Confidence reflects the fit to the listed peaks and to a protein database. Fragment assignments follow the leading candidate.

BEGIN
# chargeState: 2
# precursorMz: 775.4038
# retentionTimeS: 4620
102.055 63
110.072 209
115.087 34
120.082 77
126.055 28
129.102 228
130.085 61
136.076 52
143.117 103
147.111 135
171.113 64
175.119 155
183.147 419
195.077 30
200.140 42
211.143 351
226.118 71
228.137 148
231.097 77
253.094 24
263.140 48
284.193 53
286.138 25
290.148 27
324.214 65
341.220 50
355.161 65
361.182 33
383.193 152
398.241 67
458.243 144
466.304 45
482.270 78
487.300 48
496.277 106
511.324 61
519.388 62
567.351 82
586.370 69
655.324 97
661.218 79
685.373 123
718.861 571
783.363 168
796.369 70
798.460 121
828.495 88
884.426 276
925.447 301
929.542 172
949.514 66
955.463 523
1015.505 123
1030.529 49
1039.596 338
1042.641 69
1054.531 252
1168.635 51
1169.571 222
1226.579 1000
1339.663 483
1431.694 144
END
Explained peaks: y1 = 175.119; y2 = 290.148; y3 = 361.182; y5 = 655.324; y7 = 884.426; y8 = 955.463; y9 = 1054.531; y11 = 1226.579; y12 = 1339.663; y13++ = 718.861; b2 = 211.143; b5 = 496.277; a2 = 183.147; int(IG-CO) = 143.117; int(IG) = 171.113; int(IGD) = 286.138; int(PIGD) = 383.193; immonium F = 120.082
Possible peptides: {"LPIGDVATQFFADR": "99%"}
Modifications: none; Bond coverage: 10 of 13

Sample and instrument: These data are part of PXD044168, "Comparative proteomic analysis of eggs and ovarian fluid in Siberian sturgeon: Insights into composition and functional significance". Sample: Acipenser baerii. Digestion was done with trypsin. The instrument was Orbitrap Exploris 480.